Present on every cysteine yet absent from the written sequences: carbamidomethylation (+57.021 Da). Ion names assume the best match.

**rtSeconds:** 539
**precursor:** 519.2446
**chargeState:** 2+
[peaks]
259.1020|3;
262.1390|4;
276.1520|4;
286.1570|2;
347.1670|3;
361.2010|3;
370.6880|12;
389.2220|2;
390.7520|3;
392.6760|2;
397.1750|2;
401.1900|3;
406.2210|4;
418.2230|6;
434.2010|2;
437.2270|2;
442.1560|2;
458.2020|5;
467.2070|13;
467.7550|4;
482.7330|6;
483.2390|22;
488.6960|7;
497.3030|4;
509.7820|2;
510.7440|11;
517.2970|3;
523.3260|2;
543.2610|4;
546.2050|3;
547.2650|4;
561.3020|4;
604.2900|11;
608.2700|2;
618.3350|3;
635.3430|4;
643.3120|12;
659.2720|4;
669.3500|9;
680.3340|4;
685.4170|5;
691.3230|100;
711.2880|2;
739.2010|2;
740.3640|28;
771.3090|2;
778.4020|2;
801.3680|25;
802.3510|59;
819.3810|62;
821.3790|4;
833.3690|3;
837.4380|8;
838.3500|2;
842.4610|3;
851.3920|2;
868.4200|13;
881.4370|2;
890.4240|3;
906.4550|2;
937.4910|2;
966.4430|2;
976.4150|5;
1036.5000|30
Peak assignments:
262.1390,y2
347.1670,b3
361.2010,y3
401.1900,y8-H2O^2+
418.2230,y4
434.2010,b4
510.7440,p-NH3^2+
547.2650,y5
604.2900,y6
659.2720,b7-H2O
691.3230,y7
801.3680,y8-H2O
802.3510,y8-NH3
819.3810,y8
966.4430,y9
Rank 1: AFQSGEGVDK
Confidence in the match: 99%
Not ruled out: n/a
PTMs: none
Chemical formula: C44H68N12O17
Monoisotopic mass: 1036.4825 Da
Intensity explained: 52%
Organism: Periconia digitata

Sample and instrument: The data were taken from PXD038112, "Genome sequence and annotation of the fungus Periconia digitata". Sample source (organism): Periconia digitata. Experimental condition: strain: Y3 (CNCM I-4278); material: mycelium. Cleaved with trypsin. Source instrument: timsTOF Pro.